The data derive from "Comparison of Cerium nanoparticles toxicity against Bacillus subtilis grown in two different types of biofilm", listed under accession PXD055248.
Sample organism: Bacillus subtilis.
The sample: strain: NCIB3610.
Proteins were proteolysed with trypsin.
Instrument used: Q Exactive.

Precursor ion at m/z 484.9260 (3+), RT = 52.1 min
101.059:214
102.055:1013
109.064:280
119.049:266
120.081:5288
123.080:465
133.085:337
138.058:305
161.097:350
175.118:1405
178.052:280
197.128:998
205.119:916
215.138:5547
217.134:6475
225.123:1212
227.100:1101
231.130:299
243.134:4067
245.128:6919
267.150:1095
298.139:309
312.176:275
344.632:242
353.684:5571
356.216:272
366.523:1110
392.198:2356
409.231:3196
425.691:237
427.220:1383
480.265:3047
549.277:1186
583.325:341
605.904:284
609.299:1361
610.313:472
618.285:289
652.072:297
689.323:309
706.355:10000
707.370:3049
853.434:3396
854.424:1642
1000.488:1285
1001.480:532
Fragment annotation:
175.12,y1 +R
312.18,y2 +H
409.23,y3 +P
205.12,y3++
480.27,y4 +A
609.30,y5 +Q[Deamidated]
706.36,y6 +P
353.68,y6++
853.43,y7 +F
427.22,y7++
1000.49,y8 +F
549.28,y9++ +P
366.52,y9+++
243.13,b2 +EL
356.22,b3 +L
392.20,y3-NH3
225.12,b2-H2O
102.06,a1
215.14,a2
217.13,internal PF-CO
227.10,internal PQ[Deamidated]
245.13,internal PF
298.14,internal PQ[Deamidated]A
618.29,internal PFFPQ[Deamidated]
689.32,internal PFFPQ[Deamidated]A
120.08,imm(F)
Possible peptides:
1. ELLPFFPQ[Deamidated]APHR, 99%
Modified residues: deamidation on Q8 | Calculated monoisotopic mass: 1451.7561 Da | Precursor error: +0.0 ppm | Explained intensity: 85% | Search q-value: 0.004 | Organism: Bacillus subtilis | Observed mass: 1451.756 Da | Order not shown by the fragments: E1-L2